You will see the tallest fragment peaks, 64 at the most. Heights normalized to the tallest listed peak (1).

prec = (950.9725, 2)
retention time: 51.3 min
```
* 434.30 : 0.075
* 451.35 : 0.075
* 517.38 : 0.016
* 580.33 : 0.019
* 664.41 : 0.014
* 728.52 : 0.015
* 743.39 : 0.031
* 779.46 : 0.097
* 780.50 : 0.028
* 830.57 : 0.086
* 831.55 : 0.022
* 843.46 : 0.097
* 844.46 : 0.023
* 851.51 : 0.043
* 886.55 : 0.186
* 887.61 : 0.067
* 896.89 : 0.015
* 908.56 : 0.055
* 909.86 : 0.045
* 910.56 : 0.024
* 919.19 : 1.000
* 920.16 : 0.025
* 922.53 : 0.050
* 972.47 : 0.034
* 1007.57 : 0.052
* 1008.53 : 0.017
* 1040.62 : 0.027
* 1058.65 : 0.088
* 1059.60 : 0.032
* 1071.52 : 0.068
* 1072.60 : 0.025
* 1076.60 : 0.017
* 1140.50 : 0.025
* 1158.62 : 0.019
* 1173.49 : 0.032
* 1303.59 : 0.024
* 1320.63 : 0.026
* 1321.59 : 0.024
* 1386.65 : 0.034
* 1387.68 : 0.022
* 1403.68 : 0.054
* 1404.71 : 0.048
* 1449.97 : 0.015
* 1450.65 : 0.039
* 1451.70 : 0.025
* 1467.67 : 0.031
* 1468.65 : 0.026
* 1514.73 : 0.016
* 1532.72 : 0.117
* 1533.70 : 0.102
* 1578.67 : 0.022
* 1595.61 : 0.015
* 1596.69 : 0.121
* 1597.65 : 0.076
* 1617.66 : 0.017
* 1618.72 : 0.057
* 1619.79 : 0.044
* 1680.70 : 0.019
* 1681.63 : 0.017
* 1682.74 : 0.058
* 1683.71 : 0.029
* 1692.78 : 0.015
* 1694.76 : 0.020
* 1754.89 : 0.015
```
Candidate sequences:
1) [+304.2054]-EM[+15.9949]FDEVSYEK[+304.2054] | 99%
Formula: C70[13C]14H129N17[15N]2O28S | Theoretical neutral mass: 1899.9386 Da | Precursor error: -4.3 ppm | Explained intensity: 23% | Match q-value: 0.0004 | Source protein: Endoplasmic reticulum aminopeptidase 1 (Erap1, Q9JJ22) | Observed mass: 1899.930 Da | Stretches of unproven order: none
Fragment assignments: 451.35 is y1, 743.39 is y3, 830.57 is y4, 831.55 is y4 M+1, 843.46 is b4, 844.46 is b4 M+1, 972.47 is b5, 1040.62 is y6-H2O, 1058.65 is y6, 1059.60 is y6 M+1, 1071.52 is b6, 1072.60 is b6 M+1, 1140.50 is b7-H2O, 1158.62 is b7, 1173.49 is y7, 1320.63 is y8, 1321.59 is b8, 1450.65 is b9, 1451.70 is b9 M+1, 1467.67 is y9, 1468.65 is y9 M+1

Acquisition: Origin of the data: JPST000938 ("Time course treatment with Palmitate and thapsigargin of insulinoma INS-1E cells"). The sample was taken from Rattus rattus. The sample: material: INS-1E insulinoma cells; strain: INS-1E. The enzyme used for digestion was trypsin. Acquisition: CID on LTQ Orbitrap Velos. The fragment scans are low resolution (about ±0.5 m/z).